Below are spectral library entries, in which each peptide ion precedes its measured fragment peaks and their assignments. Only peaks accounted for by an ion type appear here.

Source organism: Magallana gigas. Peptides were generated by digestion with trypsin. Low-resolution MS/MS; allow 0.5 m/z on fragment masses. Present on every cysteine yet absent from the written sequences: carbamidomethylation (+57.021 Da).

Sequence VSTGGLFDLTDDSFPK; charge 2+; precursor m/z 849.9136
478.33/88 y4,
497.33/131 b6-H2O,
515.29/122 b6,
593.34/159 y5,
644.36/80 b7-H2O,
662.43/147 b7,
708.34/323 y6,
709.42/123 y6 isotope,
757.10/835 y14++,
777.46/216 b8,
778.46/94 b8 isotope,
800.66/189 y15++,
809.44/618 y7,
810.53/254 y7 isotope,
841.09/724 precursor-H2O++,
872.54/91 b9-H2O,
890.51/104 b9,
922.49/375 y8,
923.51/211 y8 isotope,
991.63/109 b10,
1037.43/909 y9,
1038.49/347 y9 isotope,
1078.60/84 a11,
1106.54/90 b11,
1184.59/1000 y10,
1185.57/669 y10 isotope,
1221.59/84 b12,
1354.61/129 y12,
1355.62/88 y12 isotope,
1411.70/132 y13,
1412.74/78 y13 isotope,
1437.73/116 b14-H2O,
1455.67/115 b14,
1456.74/102 b14 isotope
Probability correct: 99%

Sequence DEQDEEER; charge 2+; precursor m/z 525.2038
175.11/53 y1,
217.06/132 a2,
245.07/208 b2,
304.22/101 y2,
355.19/40 b3-H2O,
373.18/124 b3,
374.23/22 b3 isotope,
394.36/139 y6-H2O++,
403.32/454 y6++,
433.21/187 y3,
434.18/30 y3 isotope,
488.19/120 b4,
515.97/1000 precursor-H2O++,
562.27/194 y4,
563.31/25 y4 isotope,
599.16/40 b5-H2O,
617.06/109 b5,
618.22/34 b5 isotope,
659.23/43 y5-H2O,
677.22/592 y5,
678.23/143 y5 isotope,
728.22/29 b6-H2O,
746.23/67 b6,
788.27/82 y6-NH3,
789.25/33 y6-NH3 isotope,
805.27/450 y6,
806.32/194 y6 isotope,
857.27/22 b7-H2O,
875.20/57 b7
Probability correct: 99%

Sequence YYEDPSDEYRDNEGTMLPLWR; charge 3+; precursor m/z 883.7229
299.14/97 a2,
327.25/76 b2,
571.22/385 b4 or y4,
684.41/113 y5,
685.38/41 y5 isotope,
744.32/42 y12++,
815.46/104 y6,
816.44/32 y6 isotope,
838.94/143 b13++,
870.29/37 b7,
916.54/44 y7,
973.49/117 y8,
983.62/100 b16++,
999.39/34 b8,
1040.12/1000 y17++ or b17++,
1097.66/399 y18++,
1153.22/171 y19-H2O++,
1162.22/596 y19++
Probability correct: 99%